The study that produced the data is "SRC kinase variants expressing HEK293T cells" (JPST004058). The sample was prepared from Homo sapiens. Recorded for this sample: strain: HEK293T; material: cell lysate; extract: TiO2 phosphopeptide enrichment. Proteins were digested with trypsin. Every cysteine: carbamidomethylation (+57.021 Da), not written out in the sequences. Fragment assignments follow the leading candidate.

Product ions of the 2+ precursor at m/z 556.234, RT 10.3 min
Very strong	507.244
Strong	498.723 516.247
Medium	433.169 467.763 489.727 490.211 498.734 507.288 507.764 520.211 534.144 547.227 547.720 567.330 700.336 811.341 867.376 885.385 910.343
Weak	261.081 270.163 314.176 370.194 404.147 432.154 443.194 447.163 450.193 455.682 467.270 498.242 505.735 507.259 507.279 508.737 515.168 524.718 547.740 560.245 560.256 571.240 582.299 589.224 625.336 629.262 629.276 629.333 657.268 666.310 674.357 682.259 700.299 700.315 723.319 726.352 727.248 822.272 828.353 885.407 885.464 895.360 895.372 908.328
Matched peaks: 447.16 = y_3 +Y[+79.9663]GK | 560.25 = y_4 +L | 727.25 = y_5 +S[+79.9663] | 314.18 = b_3 +KGQ | 908.33 = b_7 | 629.28 = y_5-H3PO4 | 700.30 = y_6-H3PO4 | 828.35 = y_7-H3PO4 | 885.39 = y_8-H3PO4 | 443.19 = y_8-H3PO4 2+ | 567.33 = b_6-H3PO4 | 867.38 = b_8-H3PO4 | 507.24 = precursor-H3PO4 2+ | 547.23 = precursor-H2O 2+ | 547.72 = precursor-NH3 2+
Top hit: KGQAS[+79.9663]LY[+79.9663]GK, probability 99%
Mods: phosphorylation on S5 and phosphorylation on Y7
Monoisotopic mass: 1110.4512 Da
Bonds covered: 5 of 8
Protein match: SWI/SNF complex subunit SMARCC1 (SMARCC1, Q92922)
Species: Homo sapiens